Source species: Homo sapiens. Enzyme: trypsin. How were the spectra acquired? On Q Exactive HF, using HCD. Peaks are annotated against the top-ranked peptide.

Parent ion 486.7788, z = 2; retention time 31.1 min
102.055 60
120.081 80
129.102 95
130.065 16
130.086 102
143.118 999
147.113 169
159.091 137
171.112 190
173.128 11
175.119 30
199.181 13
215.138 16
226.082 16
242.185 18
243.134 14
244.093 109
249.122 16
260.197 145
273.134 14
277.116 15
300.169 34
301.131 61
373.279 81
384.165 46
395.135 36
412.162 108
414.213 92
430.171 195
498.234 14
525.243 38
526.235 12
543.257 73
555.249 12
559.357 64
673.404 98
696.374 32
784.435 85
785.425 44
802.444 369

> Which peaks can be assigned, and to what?
147.113: y1
260.197: y2
373.279: y3
559.357: y4
673.404: y5
802.444: y6
171.112: b2
129.102: y1-H2O
130.086: y1-NH3
242.185: y2-H2O
784.435: y6-H2O
785.425: y6-NH3
143.118: a2
215.138: LE-CO internal
226.082: EN-H2O internal
243.134: LE internal
244.093: EN internal
273.134: NW-CO internal
300.169: WL internal
301.131: NW internal
412.162: ENW-H2O internal
414.213: NWL internal
430.171: ENW internal
543.257: LENW internal
102.055: immonium E
159.091: immonium W

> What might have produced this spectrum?
GLENWLLK [0.99]

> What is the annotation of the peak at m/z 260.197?
Peak m/z 260.197 -> y2: the last 2 residues (LK), charge 1+.